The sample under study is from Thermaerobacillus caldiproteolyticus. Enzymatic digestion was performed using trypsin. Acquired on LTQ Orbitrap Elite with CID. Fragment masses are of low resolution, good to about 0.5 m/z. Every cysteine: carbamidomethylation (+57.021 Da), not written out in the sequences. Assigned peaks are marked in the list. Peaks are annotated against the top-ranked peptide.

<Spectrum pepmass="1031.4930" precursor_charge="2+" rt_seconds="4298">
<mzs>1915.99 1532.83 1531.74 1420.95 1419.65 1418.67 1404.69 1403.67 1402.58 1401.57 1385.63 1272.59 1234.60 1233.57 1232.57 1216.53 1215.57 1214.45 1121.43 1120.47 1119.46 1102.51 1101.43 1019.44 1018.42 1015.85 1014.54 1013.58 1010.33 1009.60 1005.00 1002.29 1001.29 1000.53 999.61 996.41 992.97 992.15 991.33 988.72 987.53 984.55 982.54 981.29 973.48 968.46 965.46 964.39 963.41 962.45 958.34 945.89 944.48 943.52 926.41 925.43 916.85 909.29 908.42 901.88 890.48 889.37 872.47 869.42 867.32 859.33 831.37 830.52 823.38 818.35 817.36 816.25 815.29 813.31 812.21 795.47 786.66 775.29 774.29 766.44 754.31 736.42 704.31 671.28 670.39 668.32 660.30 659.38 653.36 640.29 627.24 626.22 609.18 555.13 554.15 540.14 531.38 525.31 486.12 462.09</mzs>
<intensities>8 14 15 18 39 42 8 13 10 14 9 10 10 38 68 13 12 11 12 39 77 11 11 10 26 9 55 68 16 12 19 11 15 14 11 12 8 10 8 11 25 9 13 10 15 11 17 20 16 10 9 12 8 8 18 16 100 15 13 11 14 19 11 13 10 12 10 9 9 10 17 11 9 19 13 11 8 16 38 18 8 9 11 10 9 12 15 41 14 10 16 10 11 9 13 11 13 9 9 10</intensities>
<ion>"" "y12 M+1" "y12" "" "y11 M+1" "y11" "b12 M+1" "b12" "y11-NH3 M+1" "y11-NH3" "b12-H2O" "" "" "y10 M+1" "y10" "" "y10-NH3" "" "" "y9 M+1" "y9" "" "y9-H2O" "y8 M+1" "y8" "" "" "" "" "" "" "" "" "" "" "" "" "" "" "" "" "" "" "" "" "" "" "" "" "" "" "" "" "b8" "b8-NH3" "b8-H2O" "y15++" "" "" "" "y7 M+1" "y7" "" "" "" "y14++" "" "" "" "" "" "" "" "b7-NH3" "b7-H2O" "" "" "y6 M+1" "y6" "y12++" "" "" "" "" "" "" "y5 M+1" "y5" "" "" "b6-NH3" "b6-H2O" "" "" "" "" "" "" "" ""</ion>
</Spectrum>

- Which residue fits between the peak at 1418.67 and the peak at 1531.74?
  The difference is 113.07, which corresponds to leucine or isoleucine (L/I), residue mass 113.08.

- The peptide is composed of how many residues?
  It has 17 residues.

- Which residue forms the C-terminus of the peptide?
  The residue is lysine (K).

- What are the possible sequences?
  TENGELWLTEDDRENLK (0.99)

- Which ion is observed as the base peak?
  The signal at m/z 916.85 is annotated y15++: the last 15 residues (NGELWLTEDDRENLK), charge 2+.

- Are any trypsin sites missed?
  1, on the C-terminal side of R13.